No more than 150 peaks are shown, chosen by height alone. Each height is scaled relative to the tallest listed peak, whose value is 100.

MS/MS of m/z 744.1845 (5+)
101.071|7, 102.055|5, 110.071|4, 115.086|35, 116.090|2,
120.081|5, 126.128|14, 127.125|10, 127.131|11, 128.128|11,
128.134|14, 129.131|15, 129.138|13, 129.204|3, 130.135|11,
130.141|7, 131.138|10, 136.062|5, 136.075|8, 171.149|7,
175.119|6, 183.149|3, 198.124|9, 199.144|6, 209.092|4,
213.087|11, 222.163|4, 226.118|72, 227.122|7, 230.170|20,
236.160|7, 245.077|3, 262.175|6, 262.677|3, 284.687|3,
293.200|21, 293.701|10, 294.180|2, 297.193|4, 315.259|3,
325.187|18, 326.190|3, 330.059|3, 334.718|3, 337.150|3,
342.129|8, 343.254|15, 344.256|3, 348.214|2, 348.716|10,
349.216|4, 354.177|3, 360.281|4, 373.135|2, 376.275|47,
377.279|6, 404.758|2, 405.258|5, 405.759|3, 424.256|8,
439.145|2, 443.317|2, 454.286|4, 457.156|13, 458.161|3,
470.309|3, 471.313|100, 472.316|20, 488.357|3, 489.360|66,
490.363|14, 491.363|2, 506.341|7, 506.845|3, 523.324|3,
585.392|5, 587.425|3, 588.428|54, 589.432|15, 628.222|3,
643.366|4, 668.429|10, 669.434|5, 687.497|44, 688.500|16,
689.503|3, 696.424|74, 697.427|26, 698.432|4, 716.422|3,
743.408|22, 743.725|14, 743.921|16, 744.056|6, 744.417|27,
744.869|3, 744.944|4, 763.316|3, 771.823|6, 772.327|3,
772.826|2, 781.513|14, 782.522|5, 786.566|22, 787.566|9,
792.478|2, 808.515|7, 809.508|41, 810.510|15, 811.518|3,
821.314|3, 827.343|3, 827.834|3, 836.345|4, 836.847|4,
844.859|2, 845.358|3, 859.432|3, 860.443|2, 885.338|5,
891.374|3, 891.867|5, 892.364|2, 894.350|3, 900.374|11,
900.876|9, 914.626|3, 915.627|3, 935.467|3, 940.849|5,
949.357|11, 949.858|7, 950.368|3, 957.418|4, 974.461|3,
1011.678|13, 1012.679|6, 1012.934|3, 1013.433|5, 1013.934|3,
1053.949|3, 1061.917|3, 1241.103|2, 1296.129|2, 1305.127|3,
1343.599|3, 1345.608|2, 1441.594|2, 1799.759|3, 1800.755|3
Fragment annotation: {"376.275": "y(1) +K(+229.16)", "489.360": "y(2) +L", "588.428": "y(3) +V", "687.497": "y(4) +V", "786.566": "y(5) +V", "914.626": "y(6) +Q", "1011.678": "y(7) +P", "506.341": "y(7)++", "343.254": "b(1) +(+229.16)-I", "471.313": "b(2) +Q", "696.424": "b(4) +PQ", "809.508": "b(5) +L", "454.286": "b(2)-NH3", "792.478": "b(5)-NH3", "315.259": "a(1)", "443.317": "a(2)", "668.429": "a(4)", "781.513": "a(5)", "171.149": "int. VV-CO", "198.124": "int. QP-CO", "199.144": "int. VV", "213.087": "int. PD", "226.118": "int. QP", "245.077": "int. DE", "325.187": "int. PQV", "342.129": "int. PDE", "354.177": "int. QPQ", "373.135": "int. DEQ", "424.256": "int. PQVV", "457.156": "int. PDED", "523.324": "int. PQVVV", "628.222": "int. PDEDGN", "101.071": "imm Q", "102.055": "imm E", "230.170": "whole tag", "126.128": "tag reporter", "127.125": "tag reporter", "127.131": "tag reporter", "128.128": "tag reporter", "128.134": "tag reporter", "129.131": "tag reporter", "129.138": "tag reporter", "130.135": "tag reporter", "130.141": "tag reporter", "131.138": "tag reporter", "227.122": "int. QP iso1", "326.190": "int. PQV iso1", "344.256": "b(1) iso1", "377.279": "y(1) iso1", "458.161": "int. PDED iso1", "472.316": "b(2) iso1", "490.363": "y(2) iso1", "491.363": "y(2) iso2", "506.845": "y(7)++ iso1", "589.432": "y(3) iso1", "669.434": "a(4) iso1", "688.500": "y(4) iso1", "689.503": "y(4) iso2", "697.427": "b(4) iso1", "698.432": "b(4) iso2", "782.522": "a(5) iso1", "787.566": "y(5) iso1", "810.510": "b(5) iso1", "811.518": "b(5) iso2", "915.627": "y(6) iso1", "1012.679": "y(7) iso1"}
Best candidate: (+229.16)-IQPQLPDEDGNES(+79.97)DK(+229.16)EDEQPQVVVLK(+229.16)
Match probability: 90%
Modifications: a TMT 6/10/11-plex tag on the N-terminus, phosphorylation on S13, a TMT 6/10/11-plex tag on K15 and a TMT 6/10/11-plex tag on K26
Calculated mass: 3715.8802 Da
Share of listed intensity explained: 69%
Order not fixed by the main ion series: P3-Q4, P6-Q19

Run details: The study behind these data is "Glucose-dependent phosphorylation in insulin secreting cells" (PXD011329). Organism of origin: Rattus norvegicus. RIPA lysis, TCEP reduction, iodoacetamide alkylation, methanol/chloroform precipitation, trypsin/LysC digestion, TMT10plex labelling and pooling, TiO2 phosphopeptide enrichment; nano RP-LC MS/MS on an LTQ Orbitrap Elite with C18 PepMap columns. Sample conditions: strain: INS-1E; material: cell lysate; medium: Krebs-Ringer bicarbonate HEPES buffer; extract: TiO2 phosphopeptide-enriched; multiplexed conditions: high glucose 16.7 mM and low glucose 2.5 mM at 5, 30 and 60 min. Digestion protease: trypsin. The instrument in this experiment was LTQ Orbitrap Elite.